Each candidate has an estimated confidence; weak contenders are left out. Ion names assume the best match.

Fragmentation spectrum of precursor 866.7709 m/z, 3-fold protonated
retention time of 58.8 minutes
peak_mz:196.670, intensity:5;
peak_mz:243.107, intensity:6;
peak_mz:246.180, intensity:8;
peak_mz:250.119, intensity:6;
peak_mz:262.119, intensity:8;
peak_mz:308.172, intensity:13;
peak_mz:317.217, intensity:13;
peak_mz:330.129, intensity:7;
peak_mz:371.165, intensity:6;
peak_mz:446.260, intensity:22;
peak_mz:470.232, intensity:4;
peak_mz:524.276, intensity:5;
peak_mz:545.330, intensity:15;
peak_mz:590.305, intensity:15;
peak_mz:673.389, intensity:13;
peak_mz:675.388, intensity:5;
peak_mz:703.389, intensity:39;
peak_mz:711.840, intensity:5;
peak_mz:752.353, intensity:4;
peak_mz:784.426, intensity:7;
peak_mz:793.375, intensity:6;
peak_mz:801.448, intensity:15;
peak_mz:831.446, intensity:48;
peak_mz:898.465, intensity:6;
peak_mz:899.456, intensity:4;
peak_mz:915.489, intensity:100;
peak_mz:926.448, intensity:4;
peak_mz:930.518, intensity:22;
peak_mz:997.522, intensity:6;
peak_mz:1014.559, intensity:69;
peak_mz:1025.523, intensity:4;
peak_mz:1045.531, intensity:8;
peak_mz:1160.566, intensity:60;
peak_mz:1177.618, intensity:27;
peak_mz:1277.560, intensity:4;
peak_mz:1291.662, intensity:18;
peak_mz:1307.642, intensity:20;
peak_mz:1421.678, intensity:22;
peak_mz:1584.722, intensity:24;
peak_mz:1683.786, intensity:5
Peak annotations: {"y2": 246.180, "y3": 317.217, "y4": 446.260, "y5": 545.330, "y6": 673.389, "y7": 801.448, "y8": 915.489, "y9": 1014.559, "y10": 1177.618, "y11": 1291.662, "b3": 308.172, "b6": 590.305, "b7": 703.389, "b8": 831.446, "b9": 930.518, "b10": 1045.531, "b11": 1160.566, "b12": 1307.642, "b13": 1421.678, "b14": 1584.722, "y7-NH3": 784.426, "y8-NH3": 898.465, "y9-NH3": 997.522, "int NQ": 243.107, "int FN": 262.119, "int VDD": 330.129, "int NQQ": 371.165, "int VNQQ": 470.232}
Matches: {"LGHPNAIQVDDFNYVNQQVEAVK": 0.99}
Chemical formula: C115H176N32O37
Precursor mass error: +1.3 ppm
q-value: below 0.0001
Taxon: Sordaria macrospora

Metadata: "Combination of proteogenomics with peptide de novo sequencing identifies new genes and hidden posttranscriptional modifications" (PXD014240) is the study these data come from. Sample: Sordaria macrospora. Conditions of this sample: strain: R19027 (wild type); genotype: wild type; genome: PRJNA391581; material: mycelium; time: 7 days; medium: BMM liquid medium; method: trypsin digestion, pH 8. The peptides result from digestion with trypsin.